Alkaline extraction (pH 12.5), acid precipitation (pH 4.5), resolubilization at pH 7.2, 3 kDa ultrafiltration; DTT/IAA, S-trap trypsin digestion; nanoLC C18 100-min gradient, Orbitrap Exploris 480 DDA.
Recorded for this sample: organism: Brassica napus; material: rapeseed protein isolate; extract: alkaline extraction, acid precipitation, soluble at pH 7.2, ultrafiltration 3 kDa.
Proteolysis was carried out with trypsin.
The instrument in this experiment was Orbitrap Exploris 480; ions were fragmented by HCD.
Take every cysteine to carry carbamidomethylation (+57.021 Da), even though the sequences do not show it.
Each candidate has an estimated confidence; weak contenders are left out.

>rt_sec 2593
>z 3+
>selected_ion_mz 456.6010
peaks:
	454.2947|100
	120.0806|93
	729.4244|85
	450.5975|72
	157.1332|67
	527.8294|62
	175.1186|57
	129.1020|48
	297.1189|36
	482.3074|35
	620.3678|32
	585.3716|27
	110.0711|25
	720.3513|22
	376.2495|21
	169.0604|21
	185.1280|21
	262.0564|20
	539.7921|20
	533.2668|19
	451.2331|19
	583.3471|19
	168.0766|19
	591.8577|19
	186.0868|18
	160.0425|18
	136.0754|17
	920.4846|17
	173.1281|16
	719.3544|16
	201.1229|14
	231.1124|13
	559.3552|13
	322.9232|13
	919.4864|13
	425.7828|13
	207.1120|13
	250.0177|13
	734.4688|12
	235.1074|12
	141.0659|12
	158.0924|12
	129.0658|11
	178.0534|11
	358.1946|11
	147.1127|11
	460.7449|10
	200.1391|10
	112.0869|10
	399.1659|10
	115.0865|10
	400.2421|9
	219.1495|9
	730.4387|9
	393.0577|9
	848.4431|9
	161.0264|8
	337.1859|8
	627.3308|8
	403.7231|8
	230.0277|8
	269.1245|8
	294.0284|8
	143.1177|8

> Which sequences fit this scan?
1. QGQFGVIRPPLR (prob. 99%)

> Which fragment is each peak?
immonium R-NH3 = 112.0869, immonium F = 120.0806, a2 = 158.0924, b2-H2O = 168.0766, b2-NH3 = 169.0604, y1 = 175.1186, b2 = 186.0868, b3-NH3 = 297.1189, y6(2+) = 376.2495, y7(2+) = 425.7828, prec-H2O(3+) = 450.5975, y8(2+) = 454.2947, y4 = 482.3074, y9(2+) = 527.8294, y10-NH3(2+) = 583.3471, y10(2+) = 591.8577, y11(2+) = 620.3678, y6-NH3 = 734.4688

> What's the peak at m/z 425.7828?
That's y7(2+) at m/z 425.7828, in other words the last 7 residues (VIRPPLR), charge 2+.